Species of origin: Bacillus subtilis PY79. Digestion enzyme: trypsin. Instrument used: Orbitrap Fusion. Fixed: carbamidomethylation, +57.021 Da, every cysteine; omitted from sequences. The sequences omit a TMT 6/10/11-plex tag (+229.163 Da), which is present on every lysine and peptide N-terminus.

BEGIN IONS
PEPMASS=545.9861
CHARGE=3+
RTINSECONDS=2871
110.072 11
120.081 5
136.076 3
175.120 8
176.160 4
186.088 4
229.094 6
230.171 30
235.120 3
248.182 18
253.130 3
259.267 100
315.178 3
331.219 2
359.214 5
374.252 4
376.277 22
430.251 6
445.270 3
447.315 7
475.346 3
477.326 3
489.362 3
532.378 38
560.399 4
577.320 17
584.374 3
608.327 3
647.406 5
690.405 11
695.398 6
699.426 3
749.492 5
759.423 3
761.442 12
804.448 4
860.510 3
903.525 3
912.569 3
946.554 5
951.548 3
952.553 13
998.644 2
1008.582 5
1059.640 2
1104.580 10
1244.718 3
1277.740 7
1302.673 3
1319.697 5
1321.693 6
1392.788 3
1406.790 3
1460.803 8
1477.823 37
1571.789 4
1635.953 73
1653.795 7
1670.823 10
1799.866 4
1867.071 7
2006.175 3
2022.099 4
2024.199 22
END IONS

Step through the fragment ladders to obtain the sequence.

The 3+ precursor ion, m/z 545.9861, has neutral mass 1634.936 Da.

y ladder (C-terminus first), start = water + proton (19.018):
y1 175.120: +156.102 = R
y2 532.378: +357.258 = K(+229.16)
y3 647.406: +115.028 = D
y(n) 946.554: +299.148 = possibly L/I + W (order not shown)
y(n) 1059.640: +113.086 = L/I
y(n) 1277.740: +218.100 = possibly A + F (order not shown)
What is left from the last y ion to MH+: 358.20 = E with the terminal +229.16

b series, N-terminal residue first, counted from a proton (1.007):
b1 359.214: +358.207 = E with the terminal +229.16
b2 430.251: +71.037 = A
b3 577.320: +147.069 = F
b4 690.405: +113.085 = L/I
b5 761.442: +71.037 = A
b6 860.510: +99.068 = V
b8 1104.580: +244.070 = possibly D + E, or M(+15.99) + P (order not shown)
Taking water and the last b ion from MH+ leaves 513.35 = possibly K(+229.16) + R (order not shown)

From b 860.510, y 647.406 and the neutral mass: 129.04 = E

Calculated mass 1634.940 Da; matched peptide EAFIAVEDKR. Caveat: nothing in these steps tells L from I.

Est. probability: 99%
Fragment annotation:
  120.08 imm F
  175.12 y1
  230.17 cleaved tag
  331.22 a1
  359.21 b1
  430.25 b2
  532.38 y2
  577.32 b3
  647.41 y3
  690.41 b4
  759.42 y4-NH3
  761.44 b5
  860.51 b6
  946.55 y6
  1059.64 y7
  1104.58 b8
  1277.74 y9
  1635.95 parent